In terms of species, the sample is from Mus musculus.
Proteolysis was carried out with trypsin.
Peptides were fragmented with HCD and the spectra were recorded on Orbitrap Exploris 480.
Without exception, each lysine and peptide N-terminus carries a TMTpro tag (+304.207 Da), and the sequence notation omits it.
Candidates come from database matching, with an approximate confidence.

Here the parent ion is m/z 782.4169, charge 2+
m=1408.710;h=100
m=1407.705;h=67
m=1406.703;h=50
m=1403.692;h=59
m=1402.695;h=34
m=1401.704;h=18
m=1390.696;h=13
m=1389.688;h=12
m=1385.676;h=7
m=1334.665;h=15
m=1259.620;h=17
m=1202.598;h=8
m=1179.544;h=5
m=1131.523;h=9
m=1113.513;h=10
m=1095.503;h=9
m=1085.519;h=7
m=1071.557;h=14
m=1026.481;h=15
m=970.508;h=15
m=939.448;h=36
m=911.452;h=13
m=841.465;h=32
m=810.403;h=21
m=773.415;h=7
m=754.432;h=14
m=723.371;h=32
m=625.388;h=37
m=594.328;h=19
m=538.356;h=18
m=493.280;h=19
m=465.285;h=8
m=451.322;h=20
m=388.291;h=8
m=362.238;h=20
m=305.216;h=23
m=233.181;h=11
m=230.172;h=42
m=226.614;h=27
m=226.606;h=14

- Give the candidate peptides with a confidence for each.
  GMTESESSK
Reliability: secure, 99%

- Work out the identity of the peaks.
  - cleaved tag, 305.216
- b1+, 362.238
- y1+, 451.322
- a2+, 465.285
- b2+, 493.280
- y2+, 538.356
- b3+, 594.328
- y3+, 625.388
- b4+, 723.371
- y4+, 754.432
- precursor-H2O++, 773.415
- b5+, 810.403
- y5+, 841.465
- a6+, 911.452
- b6+, 939.448
- y6+, 970.508
- b7+, 1026.481
- y7+, 1071.557
- a8+, 1085.519
- b8-H2O+, 1095.503
- b8+, 1113.513
- y8+, 1202.598

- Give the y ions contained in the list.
  y1, y2, y3, y4, y5, y6, y7 and y8.

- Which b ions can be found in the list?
  b1, b2, b3, b4, b5, b6, b7 and b8.